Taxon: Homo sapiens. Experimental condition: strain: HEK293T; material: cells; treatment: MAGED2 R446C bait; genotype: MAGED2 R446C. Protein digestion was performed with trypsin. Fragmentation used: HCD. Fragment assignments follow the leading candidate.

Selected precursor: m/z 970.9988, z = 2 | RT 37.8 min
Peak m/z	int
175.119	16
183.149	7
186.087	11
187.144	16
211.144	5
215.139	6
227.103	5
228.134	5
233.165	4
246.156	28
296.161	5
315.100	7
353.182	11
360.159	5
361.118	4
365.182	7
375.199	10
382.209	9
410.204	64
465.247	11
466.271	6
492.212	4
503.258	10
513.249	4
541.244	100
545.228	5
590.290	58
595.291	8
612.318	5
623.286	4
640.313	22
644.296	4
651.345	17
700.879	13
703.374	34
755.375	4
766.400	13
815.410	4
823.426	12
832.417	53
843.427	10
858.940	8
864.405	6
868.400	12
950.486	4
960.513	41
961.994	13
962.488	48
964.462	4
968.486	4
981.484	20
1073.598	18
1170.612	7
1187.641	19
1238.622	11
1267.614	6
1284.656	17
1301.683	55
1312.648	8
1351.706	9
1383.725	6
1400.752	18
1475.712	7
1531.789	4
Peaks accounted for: y1 at 175.119, y2 at 246.156, y3 at 375.199, y4 at 503.258, y5 at 590.290, y6 at 703.374, y7 at 832.417, y8 at 960.513, y9 at 1073.598, y10 at 1187.641, y11 at 1301.683, y11++ at 651.345, y12 at 1400.752, y12++ at 700.879, y13 at 1531.789, y13++ at 766.400, y14++ at 823.426, y15++ at 858.940, b3 at 296.161, b4 at 410.204, b5 at 541.244, b6 at 640.313, b8 at 868.400, b9 at 981.484, b11 at 1238.622, b12 at 1351.706, y10-NH3 at 1170.612, y11-NH3 at 1284.656, y12-NH3 at 1383.725, b6-NH3 at 623.286, b9-NH3 at 964.462, a4 at 382.209, a5 at 513.249, a6 at 612.318, prec-H2O++ at 961.994, prec-NH3++ at 962.488, internal-AN at 186.087, internal-NL at 228.134
Sequence: [Gln->pyro-Glu]-QLANMVNNLKEISQEAR
Chance of being right: 0.99
Formula: C81H137N25O28S; Error: +2.3 ppm; Species: Homo sapiens; Neutral mass: 1939.983 Da